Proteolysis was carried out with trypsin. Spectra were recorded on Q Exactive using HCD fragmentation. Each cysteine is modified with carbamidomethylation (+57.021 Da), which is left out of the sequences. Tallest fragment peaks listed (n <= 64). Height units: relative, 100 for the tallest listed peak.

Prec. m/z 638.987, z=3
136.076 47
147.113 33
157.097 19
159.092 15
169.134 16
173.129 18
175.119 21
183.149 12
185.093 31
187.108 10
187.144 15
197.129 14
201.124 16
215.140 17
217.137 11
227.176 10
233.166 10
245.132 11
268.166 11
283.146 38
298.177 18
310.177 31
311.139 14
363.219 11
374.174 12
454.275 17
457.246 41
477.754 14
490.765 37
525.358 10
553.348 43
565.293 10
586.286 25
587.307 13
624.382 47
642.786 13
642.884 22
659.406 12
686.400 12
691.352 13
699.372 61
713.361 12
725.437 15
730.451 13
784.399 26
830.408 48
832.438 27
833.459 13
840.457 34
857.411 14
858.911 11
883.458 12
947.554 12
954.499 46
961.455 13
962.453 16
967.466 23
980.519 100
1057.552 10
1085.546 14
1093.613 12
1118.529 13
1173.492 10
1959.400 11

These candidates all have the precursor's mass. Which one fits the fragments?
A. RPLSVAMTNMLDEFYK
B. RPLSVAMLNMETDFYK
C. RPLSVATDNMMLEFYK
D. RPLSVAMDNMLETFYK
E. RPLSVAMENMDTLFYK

C, namely RPLSVATDNMMLEFYK. Counting the matched b and y ions gives 7 for A, 6 for B, 16 for C, 6 for D and 6 for E.

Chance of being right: 99%
Matched peaks: 136.08 [imm. Y] | 147.11 [y(1)] | 173.13 [int. LS-CO] | 175.12 [b(3)-H2O^2] | 187.11 [int. SV] | 201.12 [int. LS] | 217.14 [int. ML-CO] | 245.13 [int. ML] | 268.17 [b(5)-H2O^2] | 283.15 [int. FY-CO] | 298.18 [int. PLS] | 310.18 [y(2)] | 311.14 [int. FY] | 363.22 [b(7)^2] | 374.17 [int. MLE] | 454.28 [b(4)] | 457.25 [y(3)] | 477.75 [b(9)^2] | 553.35 [b(5)] | 586.29 [y(4)] | 624.38 [b(6)] | 699.37 [y(5)] | 725.44 [b(7)] | 830.41 [y(6)] | 840.46 [b(8)] | 954.50 [b(9)] | 961.46 [y(7)] | 1057.55 [a(10)] | 1085.55 [b(10)] | 1173.49 [y(9)-NH3]